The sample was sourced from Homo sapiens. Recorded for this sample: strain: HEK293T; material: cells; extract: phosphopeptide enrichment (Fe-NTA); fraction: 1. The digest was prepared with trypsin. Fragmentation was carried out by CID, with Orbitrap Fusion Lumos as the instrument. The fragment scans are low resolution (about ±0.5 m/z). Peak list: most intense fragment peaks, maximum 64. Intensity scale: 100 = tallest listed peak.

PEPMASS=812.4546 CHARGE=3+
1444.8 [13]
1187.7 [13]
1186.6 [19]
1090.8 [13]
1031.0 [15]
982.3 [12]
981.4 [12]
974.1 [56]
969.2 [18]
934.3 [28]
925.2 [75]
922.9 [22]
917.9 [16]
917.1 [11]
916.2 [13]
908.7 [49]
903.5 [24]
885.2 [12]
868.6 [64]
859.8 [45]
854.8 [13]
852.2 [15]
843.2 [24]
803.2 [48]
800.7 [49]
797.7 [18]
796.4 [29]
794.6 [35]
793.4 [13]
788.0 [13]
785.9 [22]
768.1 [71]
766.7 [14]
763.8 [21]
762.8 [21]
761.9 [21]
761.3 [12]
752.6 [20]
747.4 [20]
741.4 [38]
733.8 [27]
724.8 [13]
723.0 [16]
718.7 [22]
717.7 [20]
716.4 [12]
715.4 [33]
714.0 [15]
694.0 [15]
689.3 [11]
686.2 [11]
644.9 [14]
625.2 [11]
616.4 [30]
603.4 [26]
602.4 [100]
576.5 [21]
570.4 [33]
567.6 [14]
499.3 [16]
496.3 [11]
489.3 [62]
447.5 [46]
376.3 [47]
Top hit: [+229.1629]-IRPLSDGNS[+79.9663]PWSTILIK[+229.1629]
Posterior probability: 70%
Not ruled out: [+229.1629]-IRPLS[+79.9663]DGNSPWSTILIK[+229.1629], probability 30%
From protein: Mitogen-activated protein kinase kinase kinase 21 (MAP3K21, Q5TCX8) | Location: 610-626 | Species: Homo sapiens
Annotation, assuming the first:
y1: 376.3
y2: 489.3
y3: 602.4
y4: 715.4
y6: 903.5
y8: 1186.6
y11++: 762.8
y15++: 969.2
b2: 499.3
b5: 796.4
b11++: 766.7
b15++: 974.1
y11-H3PO4++: 714.0
b9-H3PO4++: 576.5
b9-H2O++: 616.4
b11-H3PO4++: 717.7
b12-H3PO4++: 761.3
b14-H3PO4++: 868.6
b15-H3PO4++: 925.2
b16-H3PO4++: 981.4
b9++ or b10-H3PO4++: 625.2
y3 isotope: 603.4
y4 isotope: 716.4
y8 isotope: 1187.7